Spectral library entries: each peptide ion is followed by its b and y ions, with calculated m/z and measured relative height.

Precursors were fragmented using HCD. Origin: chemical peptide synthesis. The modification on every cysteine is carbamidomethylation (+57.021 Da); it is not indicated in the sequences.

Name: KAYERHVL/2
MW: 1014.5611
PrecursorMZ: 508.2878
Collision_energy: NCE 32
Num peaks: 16
132.102 1 y1
200.139 5 b2
231.170 5 y2
363.203 2 b3
368.229 4 y3
393.206 14 b6++
408.722 6 y6++
442.741 41 b7++
444.240 6 y7++
492.245 2 b4
524.330 9 y4
648.346 5 b5
653.373 15 y5
785.405 10 b6
816.436 74 y6
887.473 100 y7

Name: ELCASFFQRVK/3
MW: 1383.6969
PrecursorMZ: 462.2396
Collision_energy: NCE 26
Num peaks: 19
147.113 4 y1
201.645 1 y3++
243.134 2 b2
246.181 1 y2
265.674 1 y4++
339.208 7 y5++
402.282 3 y3
403.165 1 b3
412.742 13 y6++
456.259 44 y7++
491.777 82 y8++
530.341 9 y4
561.234 1 b5
571.792 100 y9++
628.334 4 y10++
677.409 13 y5
824.478 5 y6
911.510 8 y7
982.547 1 y8

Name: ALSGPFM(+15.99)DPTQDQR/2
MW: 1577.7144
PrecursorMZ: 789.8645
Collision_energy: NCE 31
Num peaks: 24
175.119 9 y1
185.128 15 b2
272.160 3 b3
303.178 38 y2
329.182 2 b4
418.204 13 y3
546.263 7 y4
573.303 2 b6
577.251 5 y9++
625.777 66 y10++
647.311 5 y5
654.288 43 y11++
697.804 35 y12++
720.339 2 b7
744.363 100 y6
754.346 5 y13++
835.365 6 b8
859.390 42 y7
1006.426 26 y8
1153.494 11 y9
1161.525 1 b11
1250.547 12 y10
1307.568 7 y11
1394.600 10 y12

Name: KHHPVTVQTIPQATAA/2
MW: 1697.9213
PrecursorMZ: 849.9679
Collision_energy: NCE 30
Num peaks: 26
161.092 5 y2
262.140 3 y3
266.161 11 b2
333.177 4 y4
403.220 27 b3
461.235 3 y5
464.262 3 b8++
500.273 1 b4
514.785 14 b9++
558.288 100 y6
571.327 17 b10++
599.341 8 b5
619.854 4 b11++
671.372 5 y7
683.883 9 b12++
700.389 3 b6
719.402 15 b13++
769.926 11 b14++
799.457 10 b7
805.444 9 b15++
900.479 1 y9
927.516 8 b8
1028.564 11 b9
1141.648 92 b10
1366.759 3 b12
1437.796 1 b13

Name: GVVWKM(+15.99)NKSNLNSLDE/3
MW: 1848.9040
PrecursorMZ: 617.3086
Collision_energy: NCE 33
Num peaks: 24
148.060 100 y1
157.097 27 b2
256.166 29 b3
263.087 95 y2
376.171 2 y3
442.245 10 b4
463.203 1 y4
480.260 1 b8++
523.776 2 b9++
570.340 1 b5
580.798 4 b10++
637.340 9 b11++
694.361 10 b12++
717.375 5 b6
737.877 11 b13++
794.419 2 b14++
797.880 1 y13++
831.418 3 b7
847.414 1 y14++
851.933 9 b15++
959.513 2 b8
1046.545 2 b9
1133.543 3 y10
1160.588 2 b10

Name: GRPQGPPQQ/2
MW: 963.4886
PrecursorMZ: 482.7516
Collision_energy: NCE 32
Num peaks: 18
147.076 82 y1
214.130 41 b2
248.635 8 b5++
275.135 2 y2
297.161 44 b6++
311.183 3 b3
345.688 45 b7++
372.188 20 y3
409.717 14 b8++
439.241 40 b4
469.241 23 y4
496.263 100 b5
526.262 13 y5
593.315 49 b6
654.321 1 y6
690.368 6 b7
751.373 13 y7
818.427 80 b8

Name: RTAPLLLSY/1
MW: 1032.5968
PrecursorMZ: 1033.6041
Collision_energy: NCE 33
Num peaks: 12
258.156 43 b2
269.113 26 y2
329.193 76 b3
426.246 8 b4
495.281 8 y4
539.330 42 b5
652.414 50 b6
705.418 61 y6
765.498 56 b7
776.455 16 y7
852.530 100 b8
877.503 5 y8

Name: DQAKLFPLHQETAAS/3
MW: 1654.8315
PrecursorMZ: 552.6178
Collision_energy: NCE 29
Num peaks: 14
106.050 48 y1
177.087 13 y2
244.093 100 b2
315.130 6 b3
525.790 3 b9++
556.309 7 b5
589.819 8 b10++
654.341 11 b11++
703.377 11 b6
704.865 23 b12++
740.383 27 b13++
775.902 17 b14++
800.430 3 b7
1050.573 3 b9

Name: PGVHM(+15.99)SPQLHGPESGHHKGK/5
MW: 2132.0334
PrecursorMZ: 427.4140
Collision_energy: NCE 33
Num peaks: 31
147.113 59 y1
155.081 75 b2
196.108 55 b4++
204.134 85 y2
235.148 53 y4++
254.150 11 b3
269.626 32 b5++
313.142 36 b6++
326.170 17 y9+++
332.229 62 y3
345.177 6 y10+++
361.668 8 b7++
375.704 28 y7++
390.864 12 y11+++
391.209 100 b4
425.697 46 b8++
469.288 76 y4
488.752 35 y9++
503.595 30 y14+++
517.262 53 y10++
579.280 8 b11++
585.792 53 y11++
606.347 8 y5
625.276 7 b6
642.334 25 y12++
692.327 7 b13++
750.401 36 y7
850.388 21 b8
879.443 23 y8
976.496 18 y9
1033.517 28 y10

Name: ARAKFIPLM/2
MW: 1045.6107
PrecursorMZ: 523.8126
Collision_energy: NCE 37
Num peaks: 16
150.058 17 y1
228.146 6 b2
263.142 22 y2
287.677 2 b5++
299.183 2 b3
344.219 9 b6++
360.195 39 y3
392.745 31 b7++
410.243 2 y7++
427.278 13 b4
449.287 7 b8++
473.279 2 y4
574.346 51 b5
687.430 100 b6
784.483 11 b7
897.567 6 b8

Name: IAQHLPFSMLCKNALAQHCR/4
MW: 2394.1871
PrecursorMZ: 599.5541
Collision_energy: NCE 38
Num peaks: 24
175.119 64 y1
185.128 20 b2
236.608 17 y3++
313.187 13 b3
335.150 39 y2
336.156 20 y5++
450.246 71 b4
472.209 64 y3
485.238 16 y8++
549.285 27 y9++
563.330 82 b5
600.267 66 y4
629.301 40 y10++
671.304 100 y5
685.843 20 y11++
751.363 9 y12++
784.388 43 y6
794.879 16 y13++
855.425 49 y7
894.483 12 b8
916.939 18 y15++
969.468 61 y8
1097.563 20 y9
1257.594 13 y10